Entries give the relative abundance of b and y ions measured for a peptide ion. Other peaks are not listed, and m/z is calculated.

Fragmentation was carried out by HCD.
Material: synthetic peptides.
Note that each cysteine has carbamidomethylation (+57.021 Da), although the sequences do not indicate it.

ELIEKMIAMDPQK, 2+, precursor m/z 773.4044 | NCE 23
mz:147.113 ab:6.6 <y1>; mz:243.134 ab:43.8 <b2>; mz:356.218 ab:7.6 <b3>; mz:372.224 ab:100.0 <y3>; mz:485.261 ab:6.5 <b4>; mz:487.251 ab:15.1 <y4>; mz:531.278 ab:4.4 <y9 2+>; mz:595.799 ab:7.5 <y10 2+>; mz:613.356 ab:5.9 <b5>; mz:618.292 ab:14.1 <y5>
mz:652.341 ab:29.9 <y11 2+>; mz:689.329 ab:21.8 <y6>; mz:708.883 ab:14.2 <y12 2+>; mz:744.396 ab:16.6 <b6>; mz:802.413 ab:19.4 <y7>; mz:857.480 ab:14.6 <b7>; mz:928.517 ab:8.3 <b8>; mz:933.453 ab:34.4 <y8>; mz:1061.548 ab:16.3 <y9>; mz:1174.585 ab:64.7 <b10>
mz:1190.591 ab:43.1 <y10>; mz:1303.675 ab:25.3 <y11>

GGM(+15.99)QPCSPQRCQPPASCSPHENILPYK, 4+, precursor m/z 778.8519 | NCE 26
mz:147.113 ab:7.4 <y1>; mz:262.086 ab:30.0 <b3>; mz:310.176 ab:2.3 <y2>; mz:390.144 ab:17.5 <b4>; mz:407.229 ab:30.4 <y3>; mz:487.197 ab:2.4 <b5>; mz:507.274 ab:1.8 <y8 2+>; mz:520.313 ab:3.6 <y4>; mz:538.264 ab:1.6 <y14 3+>; mz:555.801 ab:6.5 <y9 2+>
mz:570.615 ab:15.1 <y15 3+>; mz:638.255 ab:2.5 <b11 2+>; mz:702.284 ab:10.8 <b12 2+>; mz:718.679 ab:2.3 <y18 3+>; mz:722.848 ab:3.3 <y12 2+>; mz:734.260 ab:3.1 <b7>; mz:758.367 ab:5.4 <y13 2+>; mz:761.365 ab:7.0 <y19 3+>; mz:793.716 ab:23.8 <y20 3+>; mz:806.893 ab:12.5 <y14 2+>
mz:822.727 ab:7.7 <y21 3+>; mz:855.419 ab:48.2 <y15 2+>; mz:876.070 ab:10.0 <y22 3+>; mz:908.421 ab:100.0 <y23 3+>; mz:951.107 ab:5.4 <y24 3+>; mz:989.432 ab:3.0 <b26 3+>; mz:1110.594 ab:3.1 <y9>; mz:1403.561 ab:2.5 <b12>

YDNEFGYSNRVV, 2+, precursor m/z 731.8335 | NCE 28
mz:118.086 ab:0.8 <y1>; mz:217.155 ab:3.6 <y2>; mz:279.098 ab:21.6 <b2>; mz:373.256 ab:5.4 <y3>; mz:393.140 ab:20.6 <b3>; mz:471.246 ab:1.8 <y8 2+>; mz:487.299 ab:10.0 <y4>; mz:522.183 ab:27.1 <b4>; mz:574.331 ab:44.1 <y5>; mz:592.788 ab:2.3 <y10 2+>
mz:623.760 ab:9.1 <b10 2+>; mz:650.302 ab:1.6 <y11 2+>; mz:669.251 ab:7.8 <b5>; mz:673.294 ab:3.6 <b11 2+>; mz:726.273 ab:2.8 <b6>; mz:737.394 ab:20.8 <y6>; mz:794.416 ab:100.0 <y7>; mz:889.336 ab:2.2 <b7>; mz:941.484 ab:68.1 <y8>; mz:1070.526 ab:12.8 <y9>
mz:1184.569 ab:11.1 <y10>; mz:1246.512 ab:2.4 <b10>; mz:1299.596 ab:6.2 <y11>

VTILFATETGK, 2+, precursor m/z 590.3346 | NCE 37
mz:147.113 ab:9.0 <y1>; mz:201.123 ab:54.4 <b2>; mz:204.134 ab:21.6 <y2>; mz:305.182 ab:66.0 <y3>; mz:314.207 ab:10.8 <b3>; mz:377.193 ab:1.4 <y7 2+>; mz:427.292 ab:2.1 <b4>; mz:433.735 ab:0.6 <y8 2+>; mz:434.225 ab:21.2 <y4>; mz:535.272 ab:47.4 <y5>
mz:606.309 ab:60.1 <y6>; mz:753.378 ab:100.0 <y7>; mz:866.462 ab:63.9 <y8>; mz:979.546 ab:23.5 <y9>; mz:1080.594 ab:6.2 <y10>

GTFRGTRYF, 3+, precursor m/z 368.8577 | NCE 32
mz:159.076 ab:6.0 <b2>; mz:166.086 ab:10.2 <y1>; mz:260.137 ab:0.6 <b5 2+>; mz:329.150 ab:2.4 <y2>; mz:388.712 ab:2.8 <b7 2+>; mz:400.214 ab:52.1 <y6 2+>; mz:462.246 ab:1.5 <b4>; mz:470.243 ab:1.4 <b8 2+>; mz:473.748 ab:100.0 <y7 2+>; mz:485.251 ab:2.9 <y3>
mz:524.272 ab:7.8 <y8 2+>; mz:586.298 ab:1.9 <y4>; mz:643.320 ab:16.2 <y5>

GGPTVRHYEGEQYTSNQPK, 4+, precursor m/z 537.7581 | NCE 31
mz:115.050 ab:2.9 <b2>; mz:147.113 ab:9.5 <y1>; mz:244.166 ab:21.4 <y2>; mz:313.151 ab:1.8 <b4>; mz:337.677 ab:4.3 <y6 2+>; mz:353.193 ab:2.0 <b7 2+>; mz:372.224 ab:1.6 <y3>; mz:419.209 ab:1.9 <y7 2+>; mz:434.725 ab:3.8 <b8 2+>; mz:486.267 ab:10.1 <y4>
mz:499.246 ab:10.1 <b9 2+>; mz:525.911 ab:6.3 <b14 3+>; mz:527.757 ab:11.0 <b10 2+>; mz:568.320 ab:1.8 <b6>; mz:573.299 ab:54.5 <y5>; mz:592.278 ab:50.1 <b11 2+>; mz:656.307 ab:100.0 <b12 2+>; mz:674.347 ab:44.0 <y6>; mz:705.379 ab:5.3 <b7>; mz:737.839 ab:14.6 <b13 2+>
mz:788.363 ab:1.4 <b14 2+>; mz:837.410 ab:8.0 <y7>; mz:868.442 ab:2.7 <b8>; mz:997.485 ab:4.2 <b9>; mz:1183.549 ab:3.9 <b11>

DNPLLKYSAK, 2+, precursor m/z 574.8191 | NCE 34
mz:147.113 ab:18.0 <y1>; mz:218.150 ab:7.2 <y2>; mz:230.077 ab:32.7 <b2>; mz:305.182 ab:10.6 <y3>; mz:327.130 ab:12.4 <b3>; mz:355.216 ab:0.7 <y6 2+>; mz:411.758 ab:3.8 <y7 2+>; mz:440.214 ab:7.9 <b4>; mz:460.284 ab:100.0 <y8 2+>; mz:466.248 ab:0.7 <b8 2+>
mz:468.245 ab:23.6 <y4>; mz:517.306 ab:8.2 <y9 2+>; mz:553.298 ab:2.2 <b5>; mz:596.340 ab:20.8 <y5>; mz:709.424 ab:37.0 <y6>; mz:822.508 ab:15.3 <y7>; mz:844.456 ab:1.4 <b7>; mz:919.561 ab:32.9 <y8>; mz:931.488 ab:1.3 <b8>; mz:1002.525 ab:0.4 <b9>

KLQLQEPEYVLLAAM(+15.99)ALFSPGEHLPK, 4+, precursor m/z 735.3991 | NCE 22
mz:147.113 ab:0.8 <y1>; mz:242.186 ab:1.8 <b2>; mz:244.166 ab:7.8 <y2>; mz:306.197 ab:1.5 <b5 2+>; mz:357.250 ab:1.4 <y3>; mz:370.245 ab:3.5 <b3>; mz:370.719 ab:3.0 <b6 2+>; mz:389.216 ab:5.4 <y7 2+>; mz:419.245 ab:1.8 <b7 2+>; mz:432.732 ab:4.9 <y8 2+>
mz:483.329 ab:4.9 <b4>; mz:483.766 ab:9.9 <b8 2+>; mz:506.267 ab:3.2 <y9 2+>; mz:533.285 ab:8.2 <y15 3+>; mz:562.809 ab:2.2 <y10 2+>; mz:565.298 ab:39.6 <b9 2+>; mz:570.980 ab:17.3 <y16 3+>; mz:598.327 ab:4.1 <y11 2+>; mz:604.003 ab:7.9 <y17 3+>; mz:611.388 ab:9.5 <b5>
mz:614.832 ab:61.7 <b10 2+>; mz:658.357 ab:9.5 <y18 3+>; mz:671.374 ab:48.4 <b11 2+>; mz:707.363 ab:59.0 <y13 2+>; mz:727.916 ab:27.5 <b12 2+>; mz:733.722 ab:22.0 <y20 3+>; mz:740.430 ab:23.9 <b6>; mz:742.882 ab:100.0 <y14 2+>; mz:763.435 ab:14.8 <b13 2+>; mz:777.425 ab:10.3 <y7>
mz:799.424 ab:99.2 <y15 2+>; mz:855.966 ab:84.5 <y16 2+>; mz:864.457 ab:7.5 <y8>; mz:872.471 ab:1.8 <b15 2+>; mz:899.803 ab:1.3 <y24 3+>; mz:905.500 ab:22.4 <y17 2+>; mz:907.990 ab:1.7 <b16 2+>; mz:964.532 ab:1.5 <b17 2+>; mz:966.525 ab:23.3 <b8>; mz:987.032 ab:12.6 <y18 2+>
mz:1011.526 ab:5.8 <y9>; mz:1051.553 ab:2.1 <y19 2+>; mz:1100.080 ab:4.4 <y20 2+>; mz:1124.610 ab:2.1 <y10>; mz:1129.589 ab:16.9 <b9>; mz:1195.647 ab:1.5 <y11>; mz:1228.657 ab:14.6 <b10>; mz:1341.741 ab:4.8 <b11>

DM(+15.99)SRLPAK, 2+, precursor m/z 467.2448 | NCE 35
mz:147.113 ab:100.0 <y1>; mz:218.150 ab:17.2 <y2>; mz:253.605 ab:5.7 <b4 2+>; mz:263.070 ab:10.6 <b2>; mz:292.698 ab:1.5 <y5 2+>; mz:310.147 ab:16.3 <b5 2+>; mz:315.203 ab:42.7 <y3>; mz:336.214 ab:7.4 <y6 2+>; mz:358.673 ab:7.3 <b6 2+>; mz:394.192 ab:2.0 <b7 2+>
mz:409.731 ab:26.9 <y7 2+>; mz:428.287 ab:7.6 <y4>; mz:506.203 ab:34.5 <b4>; mz:584.388 ab:5.5 <y5>; mz:619.287 ab:75.7 <b5>; mz:671.420 ab:55.8 <y6>; mz:716.340 ab:1.4 <b6>; mz:787.377 ab:56.5 <b7>

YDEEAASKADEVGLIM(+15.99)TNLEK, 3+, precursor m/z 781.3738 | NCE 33
mz:147.113 ab:39.4 <y1>; mz:276.155 ab:21.0 <y2>; mz:279.098 ab:100.0 <b2>; mz:389.239 ab:10.6 <y3>; mz:408.140 ab:39.7 <b3>; mz:432.728 ab:22.3 <y7 2+>; mz:503.282 ab:20.7 <y4>; mz:537.183 ab:23.6 <b4>; mz:604.330 ab:57.9 <y5>; mz:605.249 ab:12.0 <b11 2+>
mz:608.220 ab:10.5 <b5>; mz:679.257 ab:9.8 <b6>; mz:751.365 ab:93.8 <y6>; mz:832.432 ab:11.4 <y15 2+>; mz:864.450 ab:75.6 <y7>; mz:903.469 ab:15.8 <y17 2+>; mz:965.421 ab:25.8 <b9>; mz:977.534 ab:26.3 <y8>; mz:1032.512 ab:13.4 <y19 2+>; mz:1034.555 ab:72.5 <y9>
mz:1080.448 ab:13.0 <b10>; mz:1209.491 ab:29.2 <b11>; mz:1262.666 ab:10.4 <y11>; mz:1365.580 ab:16.2 <b13>; mz:1377.693 ab:18.2 <y12>; mz:1448.730 ab:12.4 <y13>

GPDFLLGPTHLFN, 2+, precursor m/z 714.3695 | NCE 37
mz:133.061 ab:6.8 <y1>; mz:155.081 ab:20.1 <b2>; mz:270.108 ab:100.0 <b3>; mz:280.129 ab:4.7 <y2>; mz:417.177 ab:16.3 <b4>; mz:530.261 ab:27.9 <b5>; mz:530.272 ab:27.9 <y4>; mz:631.320 ab:1.8 <y5>; mz:643.345 ab:2.7 <b6>; mz:700.366 ab:0.9 <b7>
mz:728.373 ab:8.9 <y6>; mz:785.394 ab:22.6 <y7>; mz:898.467 ab:12.9 <b9>; mz:898.478 ab:12.9 <y8>; mz:1011.562 ab:5.0 <y9>; mz:1035.526 ab:3.0 <b10>; mz:1148.610 ab:1.3 <b11>; mz:1158.631 ab:2.1 <y10>; mz:1273.658 ab:1.4 <y11>

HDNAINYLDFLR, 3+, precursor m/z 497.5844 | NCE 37
mz:175.119 ab:29.2 <y1>; mz:253.093 ab:20.4 <b2>; mz:288.203 ab:8.2 <y2>; mz:367.136 ab:27.2 <b3>; mz:414.685 ab:1.9 <b7 2+>; mz:435.271 ab:51.6 <y3>; mz:438.173 ab:100.0 <b4>; mz:550.298 ab:77.4 <y4>; mz:551.257 ab:18.3 <b5>; mz:663.382 ab:35.4 <y5>
mz:665.300 ab:30.8 <b6>; mz:826.446 ab:15.4 <y6>; mz:828.363 ab:6.1 <b7>; mz:940.489 ab:18.2 <y7>

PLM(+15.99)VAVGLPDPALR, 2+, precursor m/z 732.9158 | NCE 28
mz:175.119 ab:6.1 <y1>; mz:211.144 ab:18.8 <b2>; mz:288.203 ab:2.4 <y2>; mz:358.180 ab:62.1 <b3>; mz:456.293 ab:81.7 <y4>; mz:457.248 ab:29.2 <b4>; mz:528.285 ab:57.2 <b5>; mz:571.320 ab:1.6 <y5>; mz:627.353 ab:38.8 <b6>; mz:627.847 ab:4.8 <y12 2+>
mz:668.373 ab:63.6 <y6>; mz:684.375 ab:16.0 <b7>; mz:684.389 ab:16.0 <y13 2+>; mz:781.457 ab:14.5 <y7>; mz:797.459 ab:23.2 <b8>; mz:838.478 ab:100.0 <y8>; mz:937.547 ab:47.2 <y9>; mz:1008.584 ab:41.4 <y10>; mz:1107.652 ab:22.3 <y11>; mz:1254.688 ab:7.8 <y12>

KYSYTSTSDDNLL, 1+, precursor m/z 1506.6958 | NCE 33
mz:292.166 ab:29.0 <b2>; mz:379.198 ab:32.9 <b3>; mz:542.261 ab:48.7 <b4>; mz:643.309 ab:68.7 <b5>; mz:730.341 ab:56.9 <b6>; mz:777.362 ab:8.2 <y7>; mz:831.388 ab:67.4 <b7>; mz:864.395 ab:9.5 <y8>; mz:918.420 ab:29.1 <b8>; mz:1033.447 ab:87.4 <b9>
mz:1148.474 ab:100.0 <b10>; mz:1262.517 ab:53.8 <b11>; mz:1375.601 ab:50.5 <b12>